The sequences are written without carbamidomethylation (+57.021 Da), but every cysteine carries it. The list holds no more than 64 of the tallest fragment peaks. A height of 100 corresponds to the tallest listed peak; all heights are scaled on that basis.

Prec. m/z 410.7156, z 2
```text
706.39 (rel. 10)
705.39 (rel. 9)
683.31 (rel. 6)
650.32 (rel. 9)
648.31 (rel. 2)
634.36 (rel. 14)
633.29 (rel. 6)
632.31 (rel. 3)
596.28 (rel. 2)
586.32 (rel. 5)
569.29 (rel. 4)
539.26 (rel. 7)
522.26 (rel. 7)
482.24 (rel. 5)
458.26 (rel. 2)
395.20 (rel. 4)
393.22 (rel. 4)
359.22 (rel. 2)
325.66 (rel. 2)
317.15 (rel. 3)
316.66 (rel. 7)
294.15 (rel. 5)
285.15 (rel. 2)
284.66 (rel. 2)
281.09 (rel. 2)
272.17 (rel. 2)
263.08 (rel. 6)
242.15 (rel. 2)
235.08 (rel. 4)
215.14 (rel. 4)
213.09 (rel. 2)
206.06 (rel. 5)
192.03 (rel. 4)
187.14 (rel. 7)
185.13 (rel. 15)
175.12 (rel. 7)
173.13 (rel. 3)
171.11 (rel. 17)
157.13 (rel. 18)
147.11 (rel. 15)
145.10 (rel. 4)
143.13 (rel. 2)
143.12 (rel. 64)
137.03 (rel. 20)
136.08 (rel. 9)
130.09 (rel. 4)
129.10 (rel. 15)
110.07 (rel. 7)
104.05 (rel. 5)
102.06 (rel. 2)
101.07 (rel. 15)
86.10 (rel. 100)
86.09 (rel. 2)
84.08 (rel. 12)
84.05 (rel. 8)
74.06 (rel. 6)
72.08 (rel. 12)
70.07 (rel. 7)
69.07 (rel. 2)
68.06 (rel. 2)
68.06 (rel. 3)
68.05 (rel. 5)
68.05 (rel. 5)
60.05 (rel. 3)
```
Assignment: GLQEVM[Oxidation]K
Conf.: 0.99
Mods: oxidation on M6; Monoisotopic mass: 819.4160 Da; Precursor error: +0.7 ppm; Explained intensity: 58%; Bond coverage: 5 of 6; Protein's organism: Pristionchus pacificus; Neutral mass: 819.417 Da; Stretches of unproven order: G1-L2
Assigned peaks:
* 147.11 = y1+
* 294.15 = y2+
* 393.22 = y3+
* 522.26 = y4+
* 650.32 = y5+
* 325.66 = y5++
* 171.11 = b2+
* 129.10 = y1-H2O+
* 130.09 = y1-NH3+
* 458.26 = y4-CH4SO+
* 586.32 = y5-CH4SO+
* 632.31 = y5-H2O+
* 633.29 = y5-NH3+
* 316.66 = y5-H2O++
* 143.12 = a2+
* 242.15 = internal LQ
* 72.08 = immonium V
* 84.05 = immonium E-H2O
* 84.08 = immonium K-NH3
* 86.10 = immonium L/I
* 101.07 = immonium Q
* 102.06 = immonium E
* 104.05 = immonium M

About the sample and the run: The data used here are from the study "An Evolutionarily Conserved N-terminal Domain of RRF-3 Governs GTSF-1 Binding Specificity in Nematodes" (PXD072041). Organisms in this study: Caenorhabditis briggsae and Pristionchus pacificus. The sample: material: whole animals (gravid adults); genotype: wild type; treatment: IgG control (rabbit IgG); time: adult; extract: immunoprecipitation. Protein cleavage by trypsin. Acquisition details: instrument Q Exactive Plus, fragmentation HCD.